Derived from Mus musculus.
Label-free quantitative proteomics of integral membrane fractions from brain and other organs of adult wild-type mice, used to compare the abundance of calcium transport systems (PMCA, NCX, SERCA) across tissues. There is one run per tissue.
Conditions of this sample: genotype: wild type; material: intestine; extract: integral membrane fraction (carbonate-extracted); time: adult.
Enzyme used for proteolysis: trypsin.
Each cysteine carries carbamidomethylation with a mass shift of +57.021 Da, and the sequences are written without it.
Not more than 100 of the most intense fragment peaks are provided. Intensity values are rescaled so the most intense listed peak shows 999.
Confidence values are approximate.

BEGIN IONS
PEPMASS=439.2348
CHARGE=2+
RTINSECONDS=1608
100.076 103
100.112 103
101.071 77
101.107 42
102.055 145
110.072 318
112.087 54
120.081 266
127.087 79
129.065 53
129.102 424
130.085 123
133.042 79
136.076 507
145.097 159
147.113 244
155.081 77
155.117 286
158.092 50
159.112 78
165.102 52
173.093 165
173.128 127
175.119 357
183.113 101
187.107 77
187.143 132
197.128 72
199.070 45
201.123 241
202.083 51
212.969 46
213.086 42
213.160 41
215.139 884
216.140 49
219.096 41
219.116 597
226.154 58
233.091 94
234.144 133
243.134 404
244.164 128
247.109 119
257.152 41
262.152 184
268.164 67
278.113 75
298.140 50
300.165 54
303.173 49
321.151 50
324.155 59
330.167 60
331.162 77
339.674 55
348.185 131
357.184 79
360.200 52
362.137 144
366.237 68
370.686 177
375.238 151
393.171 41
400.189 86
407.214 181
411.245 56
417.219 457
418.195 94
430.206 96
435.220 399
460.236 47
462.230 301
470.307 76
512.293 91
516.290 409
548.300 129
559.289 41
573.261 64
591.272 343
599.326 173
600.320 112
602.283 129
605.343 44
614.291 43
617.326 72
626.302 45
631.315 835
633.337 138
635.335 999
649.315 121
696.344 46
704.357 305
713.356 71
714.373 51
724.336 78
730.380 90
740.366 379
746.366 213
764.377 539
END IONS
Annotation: 147.113 -> y1+ +K; 234.144 -> y2+ +S; 348.185 -> y3+ +N; 435.220 -> y4+ +S; 548.300 -> y5+ +I; 635.335 -> y6+ +S; 764.377 -> y7+ +E; 243.134 -> b2+ +IE; 330.167 -> b3+ +S; 129.102 -> y1-H2O+; 130.085 -> y1-NH3+; 331.162 -> y3-NH3+; 418.195 -> y4-NH3+; 617.326 -> y6-H2O+; 746.366 -> y7-H2O+; 215.139 -> a2+; 101.107 -> Imm-K; 102.055 -> Imm-E
Interpretation: IESISNSK (99%)
Mods: none | Elemental formula: C36H64N10O15 | Monoisotopic mass: 876.4553 Da | Share of listed intensity explained: 31% | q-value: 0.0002 | From protein: Macrophage scavenger receptor types I and II (Msr1, P30204) | Protein positions: 129-136 | Protein's organism: Mus musculus | Precursor neutral mass: 876.455 Da